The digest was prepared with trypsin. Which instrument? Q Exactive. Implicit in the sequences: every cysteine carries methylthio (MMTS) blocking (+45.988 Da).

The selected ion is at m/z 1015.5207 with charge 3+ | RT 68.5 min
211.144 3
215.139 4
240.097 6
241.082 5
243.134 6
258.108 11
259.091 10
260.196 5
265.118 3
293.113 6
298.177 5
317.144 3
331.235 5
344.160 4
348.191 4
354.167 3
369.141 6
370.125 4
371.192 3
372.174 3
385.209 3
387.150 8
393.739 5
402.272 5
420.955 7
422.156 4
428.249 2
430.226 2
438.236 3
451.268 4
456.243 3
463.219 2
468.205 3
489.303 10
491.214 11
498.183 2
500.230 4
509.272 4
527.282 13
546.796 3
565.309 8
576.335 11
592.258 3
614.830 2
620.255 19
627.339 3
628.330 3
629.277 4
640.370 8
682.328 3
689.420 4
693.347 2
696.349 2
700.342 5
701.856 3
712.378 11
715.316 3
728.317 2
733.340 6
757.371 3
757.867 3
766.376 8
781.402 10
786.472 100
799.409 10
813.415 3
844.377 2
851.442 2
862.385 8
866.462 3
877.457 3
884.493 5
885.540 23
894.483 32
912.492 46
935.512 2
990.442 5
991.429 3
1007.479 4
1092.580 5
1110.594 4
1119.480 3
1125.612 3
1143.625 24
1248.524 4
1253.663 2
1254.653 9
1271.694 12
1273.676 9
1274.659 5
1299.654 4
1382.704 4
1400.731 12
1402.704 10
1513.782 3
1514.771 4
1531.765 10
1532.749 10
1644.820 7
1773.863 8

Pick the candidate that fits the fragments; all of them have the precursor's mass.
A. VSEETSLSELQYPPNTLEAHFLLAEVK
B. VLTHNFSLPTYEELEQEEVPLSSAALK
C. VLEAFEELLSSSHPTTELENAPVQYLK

VLTHNFSLPTYEELEQEEVPLSSAALK, labeled B. Count the b and y ions that match: 0 for A, 23 for B and 1 for C.

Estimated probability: 99%
Identified fragments: 211.144 LP internal | 215.139 LT internal | 240.097 EQ-H2O internal | 241.082 EE-H2O internal | 243.134 EL internal | 258.108 EQ internal | 259.091 EE internal | 260.196 y2 | 265.118 TY internal | 293.113 YE internal | 298.177 SLP internal | 317.144 SSAA internal | 331.235 y3 | 348.191 FSL internal | 354.167 EEL-H2O internal | 369.141 EQE-H2O internal | 371.192 LEQ internal | 372.174 EEL internal | 385.209 PLSS internal | 387.150 EQE internal | 393.739 y8++ | 402.272 y4 | 422.156 YEE internal | 451.268 b4 | 456.243 PLSSA internal | 489.303 y5 | 491.214 PTYE internal | 527.282 PLSSAA internal | 546.796 b10-H2O++ | 565.309 b5 | 576.335 y6 | 620.255 PTYEE internal | 627.339 y12-H2O++ | 628.330 b11-H2O++ | 689.420 y7 | 693.347 b12-NH3++ | 701.856 b12++ | 712.378 b6 | 733.340 PTYEEL internal | 757.371 b13-H2O++ | 757.867 b13-NH3++ | 766.376 b13++ | 781.402 b7-H2O | 786.472 y8 | 799.409 b7 | 813.415 y15-NH3++ | 877.457 y16-H2O++ | 884.493 a8 | 885.540 y9 | 894.483 b8-H2O | 912.492 b8 | 1007.479 b17-NH3++ | 1092.580 b10-H2O | 1110.594 b10 | 1125.612 y11-H2O | 1143.625 y11 | 1253.663 y12-H2O | 1254.653 y12-NH3 | 1271.694 y12 | 1382.704 y13-H2O | 1400.731 y13 | 1402.704 b12 | 1644.820 b14 | 1773.863 b15